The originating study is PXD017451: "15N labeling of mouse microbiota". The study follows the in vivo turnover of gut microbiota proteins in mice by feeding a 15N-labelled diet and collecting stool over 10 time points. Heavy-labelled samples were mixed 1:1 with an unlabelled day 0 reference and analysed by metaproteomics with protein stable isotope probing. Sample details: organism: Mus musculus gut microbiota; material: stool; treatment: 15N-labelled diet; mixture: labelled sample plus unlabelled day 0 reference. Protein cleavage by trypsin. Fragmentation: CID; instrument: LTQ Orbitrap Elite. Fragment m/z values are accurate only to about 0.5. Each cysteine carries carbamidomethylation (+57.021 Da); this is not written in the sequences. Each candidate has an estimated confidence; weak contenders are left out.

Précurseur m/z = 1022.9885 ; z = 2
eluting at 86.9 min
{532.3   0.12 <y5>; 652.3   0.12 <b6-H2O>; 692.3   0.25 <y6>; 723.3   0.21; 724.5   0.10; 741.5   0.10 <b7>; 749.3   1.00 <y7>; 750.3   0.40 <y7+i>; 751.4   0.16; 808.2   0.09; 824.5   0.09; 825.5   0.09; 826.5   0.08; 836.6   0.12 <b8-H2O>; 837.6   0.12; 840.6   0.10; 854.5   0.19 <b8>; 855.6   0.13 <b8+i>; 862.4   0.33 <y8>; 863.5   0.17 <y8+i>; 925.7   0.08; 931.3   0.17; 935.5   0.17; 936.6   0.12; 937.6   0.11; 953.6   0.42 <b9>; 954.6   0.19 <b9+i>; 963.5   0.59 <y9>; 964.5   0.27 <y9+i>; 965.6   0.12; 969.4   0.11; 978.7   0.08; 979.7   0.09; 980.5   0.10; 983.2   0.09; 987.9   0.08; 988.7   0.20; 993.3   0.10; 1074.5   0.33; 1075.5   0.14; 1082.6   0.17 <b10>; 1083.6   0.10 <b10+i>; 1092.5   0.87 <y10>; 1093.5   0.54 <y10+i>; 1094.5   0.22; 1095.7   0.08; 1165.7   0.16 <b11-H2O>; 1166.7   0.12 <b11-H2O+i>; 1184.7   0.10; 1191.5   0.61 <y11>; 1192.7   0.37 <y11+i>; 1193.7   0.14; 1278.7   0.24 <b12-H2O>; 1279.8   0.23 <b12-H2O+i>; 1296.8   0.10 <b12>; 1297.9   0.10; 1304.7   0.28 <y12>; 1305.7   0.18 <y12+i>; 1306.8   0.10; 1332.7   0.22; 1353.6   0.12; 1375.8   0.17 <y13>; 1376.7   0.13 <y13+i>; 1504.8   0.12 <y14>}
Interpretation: EGIIQEALVETIGCSGMTH (secure, 99%)
Molecular formula: C85H141N23O31S2; Calculated mass: 2043.9605 Da; Precursor error: +0.9 ppm; Bonds covered: 10 of 18; Neutral mass: 2043.962 Da; Peptide ends: one end was not made by the enzyme; Stretches of unproven order: E1-Q5, S15-H19